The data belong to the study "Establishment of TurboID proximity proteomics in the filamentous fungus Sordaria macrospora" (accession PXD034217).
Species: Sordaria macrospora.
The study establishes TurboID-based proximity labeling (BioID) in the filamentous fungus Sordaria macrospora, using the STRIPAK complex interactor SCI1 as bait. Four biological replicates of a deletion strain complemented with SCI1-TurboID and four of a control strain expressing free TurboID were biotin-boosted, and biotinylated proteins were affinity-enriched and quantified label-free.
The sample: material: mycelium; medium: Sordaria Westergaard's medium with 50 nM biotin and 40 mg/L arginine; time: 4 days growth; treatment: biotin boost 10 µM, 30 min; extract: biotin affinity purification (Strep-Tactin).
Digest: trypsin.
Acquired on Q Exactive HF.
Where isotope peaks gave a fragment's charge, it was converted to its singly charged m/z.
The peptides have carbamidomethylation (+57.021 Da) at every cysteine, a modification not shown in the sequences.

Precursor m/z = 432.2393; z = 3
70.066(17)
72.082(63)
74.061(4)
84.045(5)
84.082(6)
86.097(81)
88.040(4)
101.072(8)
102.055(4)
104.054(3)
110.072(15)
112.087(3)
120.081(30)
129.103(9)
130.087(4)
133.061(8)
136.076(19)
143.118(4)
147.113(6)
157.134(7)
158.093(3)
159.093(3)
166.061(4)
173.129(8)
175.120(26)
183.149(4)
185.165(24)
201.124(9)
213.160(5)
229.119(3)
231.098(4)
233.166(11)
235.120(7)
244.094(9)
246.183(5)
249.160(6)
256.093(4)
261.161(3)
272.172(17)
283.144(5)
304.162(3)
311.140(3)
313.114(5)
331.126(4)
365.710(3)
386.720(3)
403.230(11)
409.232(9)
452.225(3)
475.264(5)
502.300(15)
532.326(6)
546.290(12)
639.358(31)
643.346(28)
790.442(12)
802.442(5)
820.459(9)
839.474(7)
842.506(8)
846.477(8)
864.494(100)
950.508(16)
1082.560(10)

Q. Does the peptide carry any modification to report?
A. No, there is none to report.

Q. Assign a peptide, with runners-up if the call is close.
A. {"VLDQSLHVVER": 0.99}

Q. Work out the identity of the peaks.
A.
m/z 72.082: V immonium
m/z 84.045: E-H2O immonium
m/z 86.097: L/I immonium
m/z 88.040: D immonium
m/z 101.072: Q immonium
m/z 102.055: E immonium
m/z 110.072: H immonium
m/z 112.087: R-NH3 immonium
m/z 158.093: y1-NH3
m/z 173.129: SL-CO internal
m/z 175.120: y1
m/z 185.165: a2
m/z 201.124: SL internal
m/z 213.160: b2
m/z 229.119: LD internal
m/z 244.094: DQ internal
m/z 304.162: y2
m/z 313.114: DQS-H2O internal
m/z 331.126: DQS internal
m/z 403.230: y3
m/z 475.264: y8-H2O²⁺
m/z 502.300: y4
m/z 639.358: y5
m/z 839.474: y7
m/z 950.508: y8-NH3
m/z 1082.560: y9